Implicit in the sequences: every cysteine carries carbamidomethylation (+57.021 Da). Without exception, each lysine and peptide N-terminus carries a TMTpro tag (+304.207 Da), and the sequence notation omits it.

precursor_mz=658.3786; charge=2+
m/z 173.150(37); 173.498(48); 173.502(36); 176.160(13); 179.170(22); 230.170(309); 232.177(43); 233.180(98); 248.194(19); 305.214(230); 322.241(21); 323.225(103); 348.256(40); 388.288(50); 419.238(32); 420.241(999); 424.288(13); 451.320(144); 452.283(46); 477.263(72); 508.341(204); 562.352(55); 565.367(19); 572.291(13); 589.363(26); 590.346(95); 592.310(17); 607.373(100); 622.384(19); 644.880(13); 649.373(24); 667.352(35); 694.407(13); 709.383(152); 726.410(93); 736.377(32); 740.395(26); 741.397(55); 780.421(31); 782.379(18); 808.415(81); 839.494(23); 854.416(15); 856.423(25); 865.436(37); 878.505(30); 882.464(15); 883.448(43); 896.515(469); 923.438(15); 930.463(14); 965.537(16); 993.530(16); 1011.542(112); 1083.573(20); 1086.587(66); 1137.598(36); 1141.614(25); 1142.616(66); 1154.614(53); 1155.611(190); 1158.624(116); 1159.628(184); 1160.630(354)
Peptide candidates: {"DGLSMGK": 0.90}
PTMs: only the fixed ones
Cleavages seen: 5 of 6
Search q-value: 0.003
Protein: Collagen type VIII alpha 1 chain (Col8a1, A0A8I6AA24)
Position in protein: 66-72
Taxon: Rattus norvegicus
Peak annotations: whole tag = 305.214; b1 = 420.241; y1 = 451.320; b2 = 477.263; y2 = 508.341; a3 = 562.352; b3 = 590.346; precursor-H2O^2 = 649.373; y4-NH3 = 709.383; y4 = 726.410; a5 = 780.421; b5 = 808.415; y5 = 839.494; b6 = 865.436; y6-H2O = 878.505; y6 = 896.515

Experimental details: The sample was obtained from Rattus norvegicus. The sample: material: whole brain. For digestion, trypsin was used. These are HCD spectra acquired on Orbitrap Fusion.